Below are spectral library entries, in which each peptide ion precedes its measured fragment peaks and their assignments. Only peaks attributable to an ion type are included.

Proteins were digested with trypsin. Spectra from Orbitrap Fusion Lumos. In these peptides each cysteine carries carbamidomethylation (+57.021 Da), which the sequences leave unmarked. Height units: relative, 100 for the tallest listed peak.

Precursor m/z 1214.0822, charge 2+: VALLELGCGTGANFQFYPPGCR
171.1121 (8) <b2>
175.1180 (5) <y1>
185.1267 (4) <int AL>
199.1811 (3) <int LL-CO>
227.1741 (3) <int LL>
243.1338 (5) <int LE>
284.1968 (11) <b3>
298.2098 (3) <int ALL>
356.2176 (5) <int LLE>
397.2824 (3) <b4>
413.2375 (4) <int LELG>
427.2549 (6) <int ALLE>
489.2219 (12) <y4>
526.3228 (3) <b5>
569.2509 (14) <y5-NH3>
586.2757 (100) <y5>
732.3214 (2) <y6-NH3>
749.3376 (20) <y6>
896.4043 (12) <y7>
1024.4738 (9) <y8>
1285.5667 (5) <y10>
1413.6169 (7) <y12>
1571.6833 (4) <y14>
How sure: 0.99

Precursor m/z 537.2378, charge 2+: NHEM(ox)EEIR
110.0711 (28) <immonium H>
158.0923 (4) <y1-NH3>
175.1185 (21) <y1>
224.1140 (16) <a2>
235.0822 (60) <b2-NH3>
252.1089 (71) <b2>
288.2021 (62) <y2>
364.1258 (11) <b3-NH3>
381.1525 (13) <b3>
417.2440 (11) <y3>
546.2899 (12) <y4>
629.3252 (55) <y5-CH4SO>
693.3239 (19) <y5>
758.3657 (100) <y6-CH4SO>
769.2502 (6) <b6-NH3>
804.3608 (5) <y6-H2O>
822.3638 (59) <y6>
895.4276 (37) <y7-CH4SO>
959.4188 (53) <y7>
1073.4592 (83) <precursor>
How sure: 0.99

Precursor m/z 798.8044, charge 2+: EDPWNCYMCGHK
110.0711 (13) <immonium H>
130.0862 (5) <y1-NH3>
147.1127 (7) <y1>
159.0914 (21) <immonium W>
195.0878 (8) <int GH>
217.0811 (6) <a2>
227.0657 (8) <b2-H2O>
245.0761 (14) <b2>
256.1439 (53) <int PW-CO>
266.1607 (9) <y2-H2O>
275.0796 (6) <int NC>
284.1390 (44) <int PW>
284.1718 (14) <y2>
301.1289 (4) <int WN>
324.1196 (11) <b3-H2O>
341.1918 (17) <y3>
342.1285 (6) <b3>
355.1182 (6) <int CGH>
398.1805 (27) <int PWN>
438.1419 (6) <int NCY>
501.2225 (34) <y4>
510.1985 (5) <b4-H2O>
558.2094 (6) <int PWNC>
614.2525 (5) <a5>
619.7288 (8) <y9-NH3²⁺>
620.2261 (8) <y9-NH3²⁺ isotope>
632.2631 (28) <y5>
642.2498 (4) <b5>
784.2636 (4) <b6-H2O>
795.3269 (32) <y6>
955.3560 (52) <y7>
1052.3735 (21) <y8-NH3>
1069.3976 (100) <y8>
1238.4507 (9) <y9-NH3>
1255.4773 (40) <y9>
1352.5298 (61) <y10>
How sure: 0.99

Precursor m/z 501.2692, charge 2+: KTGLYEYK
101.1070 (4) <a1>
129.1020 (100) <y1-H2O>
130.0861 (20) <y1-NH3>
136.0755 (28) <immonium Y>
143.1173 (5) <int GL-CO>
147.1127 (48) <y1>
171.1134 (4) <int GL>
212.1393 (3) <b2-H2O>
272.1606 (8) <int TGL>
277.1550 (4) <int LY>
292.1659 (4) <y2-H2O>
293.1127 (16) <int YE>
293.1464 (4) <y2-NH3>
310.1751 (49) <y2>
334.1761 (3) <int GLY>
421.2077 (10) <y3-H2O>
435.2234 (8) <int TGLY>
439.2180 (8) <y3>
463.2179 (5) <int GLYE>
492.2578 (4) <precursor-H2O²⁺>
492.7598 (10) <precursor-NH3²⁺>
563.3174 (3) <b5>
602.2789 (17) <y4>
674.3516 (5) <b6-H2O>
675.3365 (7) <b6-NH3>
692.3583 (9) <b6>
772.3837 (49) <y6>
855.4266 (14) <b7>
873.4338 (82) <y7>
How sure: 0.99

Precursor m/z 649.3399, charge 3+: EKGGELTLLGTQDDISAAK
101.0708 (6) <immonium Q>
129.1021 (10) <y1-H2O>
147.1126 (5) <y1>
218.1502 (3) <y2>
240.1334 (5) <b2-H2O>
289.1857 (4) <y3>
297.1551 (100) <b3-H2O>
376.2196 (14) <y4>
405.7191 (3) <b8-H2O²⁺>
483.2156 (3) <b5-H2O>
489.3011 (7) <y5>
596.3101 (4) <b6-H2O>
604.3305 (8) <y6>
614.3099 (8) <b6>
697.3497 (21) <b7-H2O>
715.3613 (11) <b7>
719.3565 (19) <y7>
810.4329 (12) <b8-H2O>
828.4438 (18) <b8>
829.4049 (3) <b16²⁺>
830.3881 (8) <y8-NH3>
847.4136 (11) <y8>
941.5259 (4) <b9>
948.4634 (7) <y9>
987.4716 (25) <y10-H2O>
1005.4829 (35) <y10>
1100.5610 (4) <y11-H2O>
1118.5646 (7) <y11>
How sure: 0.99

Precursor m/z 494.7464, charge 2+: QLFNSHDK
101.0709 (6) <a1>
110.0711 (15) <immonium H>
120.0806 (71) <immonium F>
129.1020 (10) <y1-H2O>
130.0862 (8) <y1-NH3>
147.1126 (15) <y1>
214.1547 (36) <a2>
224.1392 (17) <b2-H2O>
225.0979 (7) <int SH>
225.1235 (5) <b2-NH3>
242.1494 (6) <b2>
244.1287 (3) <y2-H2O>
253.0925 (11) <int HD>
262.1411 (25) <y2>
339.1421 (5) <int NSH>
340.1243 (10) <int SHD>
365.1682 (3) <y6-H2O²⁺>
371.2067 (3) <b3-H2O>
372.1914 (4) <b3-NH3>
381.1874 (4) <y3-H2O>
399.1977 (21) <y3>
454.1659 (8) <int NSHD>
485.2475 (5) <b4-H2O>
485.7401 (51) <precursor-H2O²⁺>
572.2827 (6) <b5-H2O>
582.2610 (5) <y5-H2O>
583.2455 (21) <y5-NH3>
600.2725 (37) <y5>
709.3432 (6) <b6-H2O>
729.3292 (6) <y6-H2O>
730.3166 (23) <y6-NH3>
747.3405 (100) <y6>
824.3654 (31) <b7-H2O>
842.3787 (9) <b7>
860.4259 (18) <y7>
How sure: 0.99